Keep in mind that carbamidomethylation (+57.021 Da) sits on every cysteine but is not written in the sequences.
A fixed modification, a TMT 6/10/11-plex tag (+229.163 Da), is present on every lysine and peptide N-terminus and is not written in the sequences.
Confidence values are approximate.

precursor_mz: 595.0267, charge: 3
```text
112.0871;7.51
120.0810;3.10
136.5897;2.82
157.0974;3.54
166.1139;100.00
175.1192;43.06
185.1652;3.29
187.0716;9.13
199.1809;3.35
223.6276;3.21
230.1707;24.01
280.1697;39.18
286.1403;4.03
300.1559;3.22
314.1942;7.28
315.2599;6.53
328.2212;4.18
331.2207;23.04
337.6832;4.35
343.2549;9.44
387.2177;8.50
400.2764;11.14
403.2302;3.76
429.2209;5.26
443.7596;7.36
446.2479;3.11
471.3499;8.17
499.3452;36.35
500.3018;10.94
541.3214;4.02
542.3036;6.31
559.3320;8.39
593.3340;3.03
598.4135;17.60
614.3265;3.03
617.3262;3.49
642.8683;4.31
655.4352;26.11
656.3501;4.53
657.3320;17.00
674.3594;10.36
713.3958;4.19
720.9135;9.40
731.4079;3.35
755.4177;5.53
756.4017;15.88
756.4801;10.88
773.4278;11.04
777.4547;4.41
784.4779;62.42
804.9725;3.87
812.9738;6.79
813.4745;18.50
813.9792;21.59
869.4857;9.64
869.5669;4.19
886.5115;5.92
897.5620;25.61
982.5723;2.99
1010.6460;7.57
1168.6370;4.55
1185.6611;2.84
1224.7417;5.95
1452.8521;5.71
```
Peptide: LGVVGELLVDIDRR
Estimated probability: 99%
Other candidates: none found
Modifications: only the fixed ones
Formula: C76[13C]4H140N21[15N]O23
Mass error: +0.9 ppm
Intensity explained: 88%
Protein match: PRC-barrel domain-containing protein (Synpcc7942_2044, Q31LJ5)
Observed mass: 1782.058 Da
Stretches of unproven order: none
Assignments:
112.0871 Imm-R-NH3
157.0974 int GV
166.1139 y2 2+
175.1192 y1
187.0716 int GE
223.6276 y3 2+
230.1707 tag ion
280.1697 y4 2+
286.1403 int VGE
300.1559 int GEL
314.1942 y2-NH3
315.2599 a1
331.2207 y2
337.6832 y5 2+
343.2549 b1
387.2177 y6 2+
400.2764 b2
429.2209 y3-NH3
443.7596 y7 2+
446.2479 y3
471.3499 a3
499.3452 b3
500.3018 y8 2+
541.3214 y4-H2O
542.3036 y4-NH3
559.3320 y4
593.3340 y10 2+
598.4135 b4
642.8683 y11 2+
655.4352 b5
656.3501 y5-H2O
657.3320 y5-NH3
674.3594 y5
720.9135 y13 2+
755.4177 y6-H2O
756.4017 y6-NH3
756.4801 a6
773.4278 y6
784.4779 b6
869.4857 y7-NH3
869.5669 a7
886.5115 y7
897.5620 b7
982.5723 y8-NH3
1010.6460 b8
1168.6370 y10-NH3
1185.6611 y10
1224.7417 b10
1452.8521 b12

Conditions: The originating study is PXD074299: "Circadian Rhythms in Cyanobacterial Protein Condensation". Species of origin: Synechococcus elongatus PCC 7942 = FACHB-805. Experimental condition: strain: PCC 7942; time: dawn; extract: soluble supernatant fraction. The sample was digested using trypsin. The fragmentation method was HCD, and the measurements were made on Orbitrap Fusion Lumos.